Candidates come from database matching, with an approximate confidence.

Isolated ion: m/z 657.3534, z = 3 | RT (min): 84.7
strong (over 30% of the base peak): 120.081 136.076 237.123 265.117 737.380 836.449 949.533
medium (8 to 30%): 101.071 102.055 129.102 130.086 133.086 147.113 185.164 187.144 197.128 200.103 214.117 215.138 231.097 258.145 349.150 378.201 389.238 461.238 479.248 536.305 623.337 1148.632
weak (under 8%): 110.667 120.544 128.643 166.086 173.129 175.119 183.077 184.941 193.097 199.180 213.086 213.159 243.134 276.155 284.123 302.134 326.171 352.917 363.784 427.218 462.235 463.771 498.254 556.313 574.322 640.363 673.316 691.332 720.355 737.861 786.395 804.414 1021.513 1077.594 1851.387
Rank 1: TYLTITEAQLVNSFLEK
Match probability: 0.99
Modified residues: none
Elemental formula: C90H144N20O29
Bond coverage: 13 of 16
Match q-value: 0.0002
Source protein: RRP12-like protein (Rrp12, Q6P5B0)
Taxon: Mus musculus
Observed mass: 1969.038 Da
Residues the ladder does not order: T1-Y2, I5-E7
Assigned peaks:
147.113 → y1
276.155 → y2
389.238 → y3
536.305 → y4
623.337 → y5
737.380 → y6
836.449 → y7
949.533 → y8
1077.594 → y9
1148.632 → y10
265.117 → b2
378.201 → b3
479.248 → b4
1021.513 → b9
129.102 → y1-H2O
130.086 → y1-NH3
258.145 → y2-H2O
720.355 → y6-NH3
461.238 → b4-H2O
574.322 → b5-H2O
804.414 → b7-H2O
237.123 → a2
185.164 → internal-LV-CO
187.144 → internal-LT-CO
197.128 → internal-LT-H2O
200.103 → internal-AQ
213.086 → internal-TE-H2O
213.159 → internal-LV
214.117 → internal-VN
215.138 → internal-LT
231.097 → internal-TE
243.134 → internal-LE
284.123 → internal-TEA-H2O
302.134 → internal-TEA
349.150 → internal-NSF
462.235 → internal-NSFL
101.071 → Q immonium
102.055 → E immonium
120.081 → F immonium
136.076 → Y immonium

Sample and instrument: The sample originates from Mus musculus. Conditions of this sample: strain: Fh1-/- clone 1 cell line; material: cells; genotype: Fh1 knockout; time: 48 hours culture; extract: RIME immunoprecipitation, on-bead tryptic digest. Cleaved with trypsin. Fragmentation by HCD; spectra measured on Q Exactive HF.